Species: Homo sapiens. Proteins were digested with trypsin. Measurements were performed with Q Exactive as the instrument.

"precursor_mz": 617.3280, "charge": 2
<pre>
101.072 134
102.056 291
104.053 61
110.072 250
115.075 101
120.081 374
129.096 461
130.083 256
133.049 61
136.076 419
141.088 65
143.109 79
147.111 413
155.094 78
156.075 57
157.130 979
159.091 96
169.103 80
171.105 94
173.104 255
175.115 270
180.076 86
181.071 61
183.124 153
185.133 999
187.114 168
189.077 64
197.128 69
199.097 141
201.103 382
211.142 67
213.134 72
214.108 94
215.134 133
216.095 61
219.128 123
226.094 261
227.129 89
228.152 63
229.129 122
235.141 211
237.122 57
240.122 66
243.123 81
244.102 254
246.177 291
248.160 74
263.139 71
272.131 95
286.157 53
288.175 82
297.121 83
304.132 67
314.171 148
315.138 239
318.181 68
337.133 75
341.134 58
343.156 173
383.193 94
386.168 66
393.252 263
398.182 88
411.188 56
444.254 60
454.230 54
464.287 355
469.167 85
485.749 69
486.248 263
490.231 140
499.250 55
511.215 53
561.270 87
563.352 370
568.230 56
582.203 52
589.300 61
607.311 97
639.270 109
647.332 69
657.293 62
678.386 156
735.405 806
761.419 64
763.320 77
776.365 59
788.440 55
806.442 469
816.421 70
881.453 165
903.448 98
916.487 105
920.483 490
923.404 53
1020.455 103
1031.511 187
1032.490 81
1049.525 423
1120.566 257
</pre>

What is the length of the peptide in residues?
Residues: 12.

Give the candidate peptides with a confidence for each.
LAENAGDVAFVK - 99%

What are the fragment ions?
- imm. E, 102.056
- imm. F, 120.081
- y1, 147.111
- y2, 246.177
- b3, 314.171
- internal VAF, 318.181
- internal AENA, 386.168
- y3, 393.252
- b4-NH3, 411.188
- y4, 464.287
- b5, 499.250
- y5, 563.352
- y6, 678.386
- y7, 735.405
- y8-H2O, 788.440
- y8, 806.442
- y9-NH3, 903.448
- y9, 920.483
- y10-H2O, 1031.511
- y10-NH3, 1032.490
- y10, 1049.525
- y11, 1120.566

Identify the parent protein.
Lactotransferrin (LTF, P02788), residues 554 to 565.